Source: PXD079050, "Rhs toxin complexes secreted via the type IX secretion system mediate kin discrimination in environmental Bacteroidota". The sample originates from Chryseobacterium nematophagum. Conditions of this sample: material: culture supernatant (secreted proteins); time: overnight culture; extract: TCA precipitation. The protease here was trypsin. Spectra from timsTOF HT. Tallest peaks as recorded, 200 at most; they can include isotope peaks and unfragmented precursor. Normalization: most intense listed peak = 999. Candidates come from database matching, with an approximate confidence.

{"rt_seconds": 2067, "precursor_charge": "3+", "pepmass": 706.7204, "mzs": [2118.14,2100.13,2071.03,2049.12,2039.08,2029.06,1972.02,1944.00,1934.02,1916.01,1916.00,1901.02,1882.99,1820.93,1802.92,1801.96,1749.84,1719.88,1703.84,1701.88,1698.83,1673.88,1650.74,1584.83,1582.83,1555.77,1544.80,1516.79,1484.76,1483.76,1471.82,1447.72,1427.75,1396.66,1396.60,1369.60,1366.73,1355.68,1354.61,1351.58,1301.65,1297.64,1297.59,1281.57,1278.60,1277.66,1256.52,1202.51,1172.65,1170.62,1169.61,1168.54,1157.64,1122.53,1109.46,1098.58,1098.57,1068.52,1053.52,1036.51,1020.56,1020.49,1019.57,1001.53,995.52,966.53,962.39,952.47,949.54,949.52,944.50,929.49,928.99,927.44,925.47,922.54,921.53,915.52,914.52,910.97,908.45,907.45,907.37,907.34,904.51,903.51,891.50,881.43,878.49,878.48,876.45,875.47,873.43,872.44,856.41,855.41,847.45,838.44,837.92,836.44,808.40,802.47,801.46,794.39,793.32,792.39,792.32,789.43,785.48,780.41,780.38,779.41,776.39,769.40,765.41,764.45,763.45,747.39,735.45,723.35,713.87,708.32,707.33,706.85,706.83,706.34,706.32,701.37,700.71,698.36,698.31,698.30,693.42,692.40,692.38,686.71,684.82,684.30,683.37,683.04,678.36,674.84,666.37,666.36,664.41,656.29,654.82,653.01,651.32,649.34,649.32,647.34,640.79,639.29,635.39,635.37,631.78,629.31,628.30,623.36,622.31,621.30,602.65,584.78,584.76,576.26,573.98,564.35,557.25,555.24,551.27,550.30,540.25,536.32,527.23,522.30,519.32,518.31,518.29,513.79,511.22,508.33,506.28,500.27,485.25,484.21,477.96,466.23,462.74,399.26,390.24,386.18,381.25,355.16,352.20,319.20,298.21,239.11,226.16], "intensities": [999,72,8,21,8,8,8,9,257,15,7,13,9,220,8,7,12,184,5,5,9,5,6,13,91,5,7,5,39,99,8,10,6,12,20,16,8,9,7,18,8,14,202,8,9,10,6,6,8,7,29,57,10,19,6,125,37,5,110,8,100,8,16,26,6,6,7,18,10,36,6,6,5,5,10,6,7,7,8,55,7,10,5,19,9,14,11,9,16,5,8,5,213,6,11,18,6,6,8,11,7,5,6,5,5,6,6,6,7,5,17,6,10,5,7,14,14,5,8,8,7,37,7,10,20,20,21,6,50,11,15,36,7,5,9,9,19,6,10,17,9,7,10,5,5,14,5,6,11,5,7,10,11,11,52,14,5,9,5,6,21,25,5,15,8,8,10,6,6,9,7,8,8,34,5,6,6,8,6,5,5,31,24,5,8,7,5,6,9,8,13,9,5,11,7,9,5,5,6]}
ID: ALLTHVGAWAPKPEQEATAK
Confidence: very strong
Alternatives: nothing close
Molecular formula: C96H152N26O28
Calculated mass: 2117.1269 Da
Mass error: +5.9 ppm
Intensity explained: 63%
Cleavages seen: 18 of 19
Precursor neutral mass: 2117.139 Da
Order not fixed by the main ion series: Q15-E16
Ions assigned: 2118.14 is parent, 1934.02 is y18, 1820.93 is y17, 873.43 is y8, 1719.88 is y16, 1098.58 is y10, 1020.56 is b10, 1483.76 is y14, 1582.83 is y15, 910.97 is y17^2, 635.39 is b6, 700.71 is parent-H2O^3, 1484.76 is y14 iso1, 949.52 is b9, 536.32 is b5, 508.33 is a5, 1169.61 is y11, 1001.53 is y9, 855.41 is y8-H2O, 683.04 is y19^3, 1916.01 is y18-H2O, 763.45 is b8, 656.29 is int. PEQEAT, 764.45 is b8 iso1, 1901.02 is b18, 390.24 is y4, 856.41 is y8-H2O iso1, 776.39 is y7, 647.34 is y6, 678.36 is y12^2, 1882.99 is b18-H2O, 555.24 is int. PEQEA, 386.18 is int. GAWA, 319.20 is y3, 518.31 is b5-H2O, 1802.92 is y17-H2O, 2029.06 is y19-H2O, 399.26 is b4, 1471.82 is b14, 550.30 is b11-H2O^2, 735.45 is a8, 1972.02 is b19, 352.20 is int. LTH, 921.53 is a9, 1170.62 is y11 iso1, 713.87 is y13^2, 922.54 is a9 iso1, 623.36 is b12^2, 226.16 is int. PK, 1701.88 is y16-H2O, 239.11 is int. TH, 298.21 is b3, 664.41 is a7, 381.25 is b4-H2O, 692.40 is b7